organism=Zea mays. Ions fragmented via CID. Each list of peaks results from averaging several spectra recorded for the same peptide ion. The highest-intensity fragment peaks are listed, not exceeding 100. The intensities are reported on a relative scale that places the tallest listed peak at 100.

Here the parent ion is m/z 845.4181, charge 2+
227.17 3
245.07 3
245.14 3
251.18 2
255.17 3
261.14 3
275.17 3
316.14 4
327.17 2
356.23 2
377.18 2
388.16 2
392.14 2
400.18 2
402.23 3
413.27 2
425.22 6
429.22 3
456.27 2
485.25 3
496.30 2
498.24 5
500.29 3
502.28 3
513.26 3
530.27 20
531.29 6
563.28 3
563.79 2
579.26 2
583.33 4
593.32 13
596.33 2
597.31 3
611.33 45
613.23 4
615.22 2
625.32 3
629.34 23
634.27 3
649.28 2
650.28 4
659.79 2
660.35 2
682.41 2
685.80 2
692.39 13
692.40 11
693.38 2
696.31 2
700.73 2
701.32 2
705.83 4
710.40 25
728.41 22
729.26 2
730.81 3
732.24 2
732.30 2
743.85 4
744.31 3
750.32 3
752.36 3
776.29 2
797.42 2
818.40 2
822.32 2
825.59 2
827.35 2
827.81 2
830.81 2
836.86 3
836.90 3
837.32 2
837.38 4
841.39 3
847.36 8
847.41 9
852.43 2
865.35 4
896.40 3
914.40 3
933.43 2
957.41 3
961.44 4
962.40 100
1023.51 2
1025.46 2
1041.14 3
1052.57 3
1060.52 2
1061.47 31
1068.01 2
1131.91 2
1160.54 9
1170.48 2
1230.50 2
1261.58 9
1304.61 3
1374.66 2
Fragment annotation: {"y10": 962.40, "b6-H2O": 611.33, "y11": 1061.47, "b7-H2O": 710.40, "b6": 629.34, "b7": 728.41, "b5": 530.27, "y12": 1160.54, "y13": 1261.58, "b3": 316.14, "y9": 865.35, "y15-NH3^2": 743.85, "b4": 429.22, "y8": 750.32, "y15^2": 752.36, "prec-NH3^2": 836.90, "a5": 502.28, "y7": 649.28, "b10-H2O": 1023.51, "y14": 1374.66, "int(LTVV)": 413.27}
Shortlist:
1) SVELTVVPDTSADGSGR (almost certain)
Formula: C69H116N20O29 | Theoretical neutral mass: 1688.8217 Da | Residues whose order the peaks leave open: S1-V2, S11-R17